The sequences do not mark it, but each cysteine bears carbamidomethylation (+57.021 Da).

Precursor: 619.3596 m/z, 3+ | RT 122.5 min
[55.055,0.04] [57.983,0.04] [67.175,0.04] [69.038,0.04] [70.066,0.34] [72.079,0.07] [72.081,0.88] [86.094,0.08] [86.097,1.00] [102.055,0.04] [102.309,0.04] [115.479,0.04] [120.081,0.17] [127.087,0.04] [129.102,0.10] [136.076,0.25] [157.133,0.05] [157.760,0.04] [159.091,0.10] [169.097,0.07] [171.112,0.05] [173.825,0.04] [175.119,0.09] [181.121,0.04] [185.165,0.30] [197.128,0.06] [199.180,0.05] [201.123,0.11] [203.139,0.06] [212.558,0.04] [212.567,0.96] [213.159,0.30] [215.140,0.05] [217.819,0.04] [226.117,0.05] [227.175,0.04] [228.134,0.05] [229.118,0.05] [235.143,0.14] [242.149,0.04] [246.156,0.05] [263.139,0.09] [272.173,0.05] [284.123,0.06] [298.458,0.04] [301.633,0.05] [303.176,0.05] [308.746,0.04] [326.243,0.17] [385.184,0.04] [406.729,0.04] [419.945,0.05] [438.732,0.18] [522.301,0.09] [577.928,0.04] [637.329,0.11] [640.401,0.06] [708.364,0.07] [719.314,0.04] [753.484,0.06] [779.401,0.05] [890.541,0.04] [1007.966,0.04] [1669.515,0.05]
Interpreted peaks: 175.119 y1 | 246.156 y2 | 522.301 y4 | 637.329 y5 | 708.364 y6 | 779.401 y7 | 438.732 y8++ | 213.159 b2 | 326.243 b3 | 640.401 b7 | 753.484 b8 | 185.165 a2 | 169.097 int(PA) | 171.112 int(LG) | 199.180 int(LL-CO) | 226.117 int(AGP) | 227.175 int(LL) | 228.134 int(VAG) | 70.066 imm(P) | 72.081 imm(V) | 86.097 imm(L/I) | 136.076 imm(Y)
Likeliest peptide: VLLLGSGLVAGPAADYIAR - confident
Molecular formula: C85H142N22O24; Theoretical neutral mass: 1855.0567 Da; Cleavages seen: 11 of 18; Precursor neutral mass: 1855.057 Da

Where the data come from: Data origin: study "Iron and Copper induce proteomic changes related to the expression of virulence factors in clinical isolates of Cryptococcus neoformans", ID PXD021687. The origin of the sample is Cryptococcus neoformans VNI. Recorded for this sample: strain: clinical isolate 2807 (VNI); material: cytoplasmic protein extract of yeast cells; medium: minimal medium. The proteins had been digested by trypsin. The peptides were measured on Q Exactive HF.